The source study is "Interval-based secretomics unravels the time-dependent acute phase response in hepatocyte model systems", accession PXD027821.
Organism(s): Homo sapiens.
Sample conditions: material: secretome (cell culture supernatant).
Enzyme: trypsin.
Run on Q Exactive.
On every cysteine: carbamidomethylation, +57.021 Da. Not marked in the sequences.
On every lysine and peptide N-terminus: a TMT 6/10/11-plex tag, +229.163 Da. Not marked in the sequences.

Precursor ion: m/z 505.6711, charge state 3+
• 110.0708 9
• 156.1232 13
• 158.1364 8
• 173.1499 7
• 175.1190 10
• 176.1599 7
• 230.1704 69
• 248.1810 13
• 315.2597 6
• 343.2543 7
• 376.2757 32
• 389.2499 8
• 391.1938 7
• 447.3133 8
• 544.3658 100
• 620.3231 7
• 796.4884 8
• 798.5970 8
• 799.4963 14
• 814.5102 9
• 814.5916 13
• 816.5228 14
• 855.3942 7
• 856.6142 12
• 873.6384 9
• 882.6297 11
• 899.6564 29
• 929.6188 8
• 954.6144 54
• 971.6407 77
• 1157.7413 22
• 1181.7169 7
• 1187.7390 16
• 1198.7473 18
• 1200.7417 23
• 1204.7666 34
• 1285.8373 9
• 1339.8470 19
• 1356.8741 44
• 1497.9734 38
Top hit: IKRDPAK [99%]
Mods: only the fixed ones
Calculated mass: 1513.9913 Da
Error: +0.1 ppm
Matched intensity: 45%
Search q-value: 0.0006
Neutral mass: 1513.991 Da
Residues whose order the peaks leave open: K2-R3
Fragment annotation:
ion	m/z
whole tag	230.1704
a1	315.2597
b1	343.2543
y1	376.2757
y2	447.3133
y3	544.3658
b3	856.6142
b4-NH3	954.6144
b4	971.6407